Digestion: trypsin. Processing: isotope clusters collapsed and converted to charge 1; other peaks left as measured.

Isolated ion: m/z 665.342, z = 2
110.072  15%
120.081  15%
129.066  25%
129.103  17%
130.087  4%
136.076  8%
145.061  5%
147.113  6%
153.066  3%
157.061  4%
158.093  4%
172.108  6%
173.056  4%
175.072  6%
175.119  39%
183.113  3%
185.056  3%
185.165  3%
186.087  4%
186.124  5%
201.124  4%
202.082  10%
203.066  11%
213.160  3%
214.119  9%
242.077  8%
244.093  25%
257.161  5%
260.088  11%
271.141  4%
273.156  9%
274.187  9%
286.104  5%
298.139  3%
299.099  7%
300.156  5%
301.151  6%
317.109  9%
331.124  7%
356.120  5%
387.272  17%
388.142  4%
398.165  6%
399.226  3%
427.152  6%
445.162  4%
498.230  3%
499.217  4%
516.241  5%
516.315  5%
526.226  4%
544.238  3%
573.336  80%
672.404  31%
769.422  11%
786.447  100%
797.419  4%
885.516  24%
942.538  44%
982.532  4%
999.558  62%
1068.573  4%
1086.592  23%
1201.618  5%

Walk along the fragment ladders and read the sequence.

The precursor is at m/z 665.342, its charge is 2+, and its neutral mass is 1328.669 Da.

The y series goes from the C-terminus, and its starting value is water plus a proton (19.018):
y1 175.119: +156.101 = R
y2 274.187: +99.068 = V
y3 387.272: +113.085 = L/I
y4 516.315: +129.043 = E
y5 573.336: +57.021 = G
y6 672.404: +99.068 = V
y7 786.447: +114.043 = N
y8 885.516: +99.069 = V
y9 942.538: +57.022 = G
y10 999.558: +57.020 = G
y11 1086.592: +87.034 = S
y12 1201.618: +115.026 = D
Step from the final y ion to the whole peptide (MH+): 128.06 = a gap that fits Q, or A + G (order open)

b ions read from the N-terminal end; the starting point is a proton (1.007):
b 129.066: +128.059 = a gap that fits Q, or A + G (order open)
b 244.093: +115.027 = D
b 331.124: +87.031 = S
b 388.142: +57.018 = G
b 544.238: +156.096 = a gap that fits R, or G + V (order open)

Together the steps give (128.059 Da)DSGGVNVGELVR, with each open stretch written as its mass. Mass does not tell L from I, so L stands for either.

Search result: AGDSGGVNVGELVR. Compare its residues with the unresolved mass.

- AG: calculated 128.059, observed 128.059
Peptide mass: 1328.668 Da (calculated).

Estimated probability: 99%
Fragment ions:
- b2, 129.066
- int SG, 145.061
- y1-NH3, 158.093
- int GD, 173.056
- int DS-CO, 175.072
- y1, 175.119
- int DS-H2O, 185.056
- int LV-CO, 185.165
- int VN-CO, 186.124
- int SGG, 202.082
- int DS, 203.066
- int LV, 213.160
- int VN, 214.119
- int GDS-H2O, 242.077
- b3, 244.093
- y2-NH3, 257.161
- int GDS, 260.088
- int GVN, 271.141
- y2, 274.187
- int GEL, 300.156
- int SGGV, 301.151
- int GDSG, 317.109
- b4, 331.124
- y3, 387.272
- b5, 388.142
- int VGEL, 399.226
- a7, 516.241
- y4, 516.315
- b7-H2O, 526.226
- b7, 544.238
- y5, 573.336
- y6, 672.404
- y7-NH3, 769.422
- y7, 786.447
- y8, 885.516
- y9, 942.538
- y10-NH3, 982.532
- y10, 999.558
- y11-H2O, 1068.573
- y11, 1086.592
- y12, 1201.618